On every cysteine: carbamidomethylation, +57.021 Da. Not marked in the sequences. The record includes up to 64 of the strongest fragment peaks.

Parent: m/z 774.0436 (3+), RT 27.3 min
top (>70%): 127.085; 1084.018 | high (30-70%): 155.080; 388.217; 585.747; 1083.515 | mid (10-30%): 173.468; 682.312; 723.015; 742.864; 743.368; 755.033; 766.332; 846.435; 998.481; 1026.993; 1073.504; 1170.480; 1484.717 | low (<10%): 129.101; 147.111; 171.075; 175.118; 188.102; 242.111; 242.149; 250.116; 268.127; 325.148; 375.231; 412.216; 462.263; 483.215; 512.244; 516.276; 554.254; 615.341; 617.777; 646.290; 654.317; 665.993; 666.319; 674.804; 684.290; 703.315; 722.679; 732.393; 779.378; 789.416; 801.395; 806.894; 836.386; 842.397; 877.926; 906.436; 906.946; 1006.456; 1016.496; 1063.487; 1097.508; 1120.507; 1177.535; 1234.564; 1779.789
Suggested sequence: GPP[Oxidation]GPSGAAGAP[Oxidation]GP[Oxidation]KGNTGEVGAP[Oxidation]GAK, 75%
Precursor neutral mass: 2319.109 Da
Assigned peaks:
127.085,a2
129.101,y1-H2O
147.111,y1
155.080,b2
171.075,int(P[Oxidation]G)
242.111,int(GPS)
242.149,int(P[Oxidation]K)
250.116,b3-H2O
268.127,b3
325.148,b4
388.217,y4
412.216,int(P[Oxidation]GP[Oxidation]K)
483.215,int(P[Oxidation]GPSGA)
516.276,y6
615.341,y7
722.679,y25³⁺
723.015,y25³⁺ 13C
742.864,y16²⁺
743.368,y16²⁺ 13C
755.033,y26³⁺
801.395,y9
806.894,y18²⁺
836.386,b11
842.397,y19²⁺
877.926,y20²⁺
906.436,y21²⁺
998.481,y23²⁺
1006.456,b13
1016.496,y11
1026.993,y24²⁺
1073.504,y12
1083.515,y25²⁺
1084.018,y25²⁺ 13C
1484.717,y16

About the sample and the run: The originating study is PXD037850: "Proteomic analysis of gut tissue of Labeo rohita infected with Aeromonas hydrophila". Taxonomy: Labeo rohita. Sample conditions: material: intestine tissue; treatment: vehicle (PBS injection); time: 48 hours post infection. Proteins were digested with trypsin. Peptides were fragmented with HCD and the spectra were recorded on Orbitrap Fusion.